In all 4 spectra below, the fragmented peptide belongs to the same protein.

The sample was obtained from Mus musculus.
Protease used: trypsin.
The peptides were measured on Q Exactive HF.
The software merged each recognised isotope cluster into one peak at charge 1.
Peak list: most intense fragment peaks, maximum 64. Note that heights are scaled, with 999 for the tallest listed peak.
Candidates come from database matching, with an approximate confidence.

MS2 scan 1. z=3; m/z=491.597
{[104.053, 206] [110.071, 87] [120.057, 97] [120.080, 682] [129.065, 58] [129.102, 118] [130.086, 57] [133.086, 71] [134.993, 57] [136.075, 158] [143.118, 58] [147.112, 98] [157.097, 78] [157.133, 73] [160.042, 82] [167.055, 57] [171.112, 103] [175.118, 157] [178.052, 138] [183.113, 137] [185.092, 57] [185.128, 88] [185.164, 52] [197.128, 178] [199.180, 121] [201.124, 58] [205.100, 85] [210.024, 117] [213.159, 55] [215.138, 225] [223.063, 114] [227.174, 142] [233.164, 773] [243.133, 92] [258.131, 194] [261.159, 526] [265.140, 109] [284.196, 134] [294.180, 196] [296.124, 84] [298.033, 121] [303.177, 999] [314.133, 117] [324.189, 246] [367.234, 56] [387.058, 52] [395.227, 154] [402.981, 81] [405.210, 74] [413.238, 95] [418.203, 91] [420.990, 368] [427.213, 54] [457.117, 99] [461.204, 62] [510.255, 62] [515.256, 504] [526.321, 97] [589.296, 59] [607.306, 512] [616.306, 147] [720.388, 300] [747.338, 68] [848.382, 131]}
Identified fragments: M immonium 104.053; y1 175.118; a2 215.138; b2 243.133; y4 2+ 258.131; int. IVA 284.196; int. TPD-H2O 296.124; y2 303.177; int. TPD 314.133; b3-H2O 324.189; b4-H2O 395.227; b4 413.238; y3 418.203; y4 515.256; b5 526.321; y5 616.306; y6 747.338; y7 848.382
Call: EIVALVTMTPDQR
Reliability: 99%

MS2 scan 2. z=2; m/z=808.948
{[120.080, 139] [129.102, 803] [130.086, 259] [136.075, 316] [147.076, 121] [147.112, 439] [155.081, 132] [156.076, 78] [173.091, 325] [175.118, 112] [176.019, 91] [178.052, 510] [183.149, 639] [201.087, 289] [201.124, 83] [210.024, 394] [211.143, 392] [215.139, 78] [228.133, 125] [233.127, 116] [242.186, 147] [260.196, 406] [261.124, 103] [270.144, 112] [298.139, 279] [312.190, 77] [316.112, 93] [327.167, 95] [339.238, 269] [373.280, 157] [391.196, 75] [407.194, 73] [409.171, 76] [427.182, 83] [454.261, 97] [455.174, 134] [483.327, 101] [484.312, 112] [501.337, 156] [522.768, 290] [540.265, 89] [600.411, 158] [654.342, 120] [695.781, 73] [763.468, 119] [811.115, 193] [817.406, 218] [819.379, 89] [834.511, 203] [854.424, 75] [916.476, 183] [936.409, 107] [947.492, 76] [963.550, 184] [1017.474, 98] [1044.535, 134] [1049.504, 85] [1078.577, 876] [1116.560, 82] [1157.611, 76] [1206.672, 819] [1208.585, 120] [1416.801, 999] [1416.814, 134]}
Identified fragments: y1-H2O 129.102; y1-NH3 130.086; Y immonium 136.075; y1 147.112; a2 173.091; int. PL-CO 183.149; b2 201.087; int. PL 211.143; int. VQ 228.133; y2-H2O 242.186; y2 260.196; a3 270.144; b3 298.139; int. DEA 316.112; int. PLK 339.238; y3 373.280; int. YVQ 391.196; y4-H2O 483.327; y4-NH3 484.312; y4 501.337; y5 600.411; b6 654.342; y6 763.468; y7 834.511; b8 854.424; y8 963.550; b9 1017.474; y9 1078.577; b10 1116.560; y10 1206.672; y12 1416.814
Call: AEPLKDEAYVQILK
Reliability: 99%

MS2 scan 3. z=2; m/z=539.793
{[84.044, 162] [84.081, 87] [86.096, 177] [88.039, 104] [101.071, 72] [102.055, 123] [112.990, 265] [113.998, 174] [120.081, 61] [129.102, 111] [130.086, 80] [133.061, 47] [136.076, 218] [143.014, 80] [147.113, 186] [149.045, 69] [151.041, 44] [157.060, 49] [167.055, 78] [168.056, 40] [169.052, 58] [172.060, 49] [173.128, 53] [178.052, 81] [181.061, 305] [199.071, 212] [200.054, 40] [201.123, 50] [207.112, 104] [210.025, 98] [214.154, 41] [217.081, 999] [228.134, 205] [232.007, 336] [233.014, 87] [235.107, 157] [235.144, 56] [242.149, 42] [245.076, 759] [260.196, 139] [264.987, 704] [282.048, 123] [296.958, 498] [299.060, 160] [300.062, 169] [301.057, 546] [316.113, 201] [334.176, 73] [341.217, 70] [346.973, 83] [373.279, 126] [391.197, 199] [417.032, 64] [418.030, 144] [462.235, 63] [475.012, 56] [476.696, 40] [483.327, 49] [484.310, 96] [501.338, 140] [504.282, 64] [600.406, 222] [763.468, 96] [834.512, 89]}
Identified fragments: E-H2O immonium 84.044; K-NH3 immonium 84.081; L/I immonium 86.096; a1 88.039; Q immonium 101.071; E immonium 102.055; y1-H2O 129.102; y1-NH3 130.086; Y immonium 136.076; y1 147.113; a2 217.081; b2 245.076; y2 260.196; b3 316.113; int. AYV 334.176; int. VQI 341.217; y3 373.279; int. YVQ 391.197; int. AYVQ 462.235; y4-H2O 483.327; y4-NH3 484.310; y4 501.338; int. YVQI 504.282; y5 600.406; y6 763.468; y7 834.512
Call: DEAYVQILK
Reliability: 99%

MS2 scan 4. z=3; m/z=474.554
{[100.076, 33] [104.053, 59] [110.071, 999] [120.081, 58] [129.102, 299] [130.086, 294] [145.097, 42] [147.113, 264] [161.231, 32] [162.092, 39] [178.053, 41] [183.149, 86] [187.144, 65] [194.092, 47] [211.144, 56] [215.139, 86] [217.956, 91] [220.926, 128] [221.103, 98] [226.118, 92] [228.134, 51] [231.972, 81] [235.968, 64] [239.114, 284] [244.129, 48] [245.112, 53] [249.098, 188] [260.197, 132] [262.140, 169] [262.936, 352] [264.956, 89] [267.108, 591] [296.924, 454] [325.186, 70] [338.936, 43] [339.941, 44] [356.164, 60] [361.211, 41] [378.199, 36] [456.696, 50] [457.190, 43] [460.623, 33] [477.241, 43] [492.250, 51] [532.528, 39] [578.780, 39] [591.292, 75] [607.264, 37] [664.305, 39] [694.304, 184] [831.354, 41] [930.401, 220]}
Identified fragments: M immonium 104.053; H immonium 110.071; y1-H2O 129.102; y1-NH3 130.086; y1 147.113; int. PI-CO 183.149; int. PI 211.144; int. IN 228.134; a2 239.114; y2-H2O 244.129; y2-NH3 245.112; b2-H2O 249.098; y2 262.140; b2 267.108; int. PIN 325.186; b6-NH3 2+ 356.164; y3 361.211; b8-H2O 2+ 456.696; b8-NH3 2+ 457.190; b4 477.241; y4 492.250; b5 591.292; y5 607.264; int. PINHSD 664.305; y6 694.304; y7 831.354; b8 930.401
Call: HEPINHSDMVDK
Reliability: 99%

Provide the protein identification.
Unconventional myosin-VIIa (Myo7a, P97479).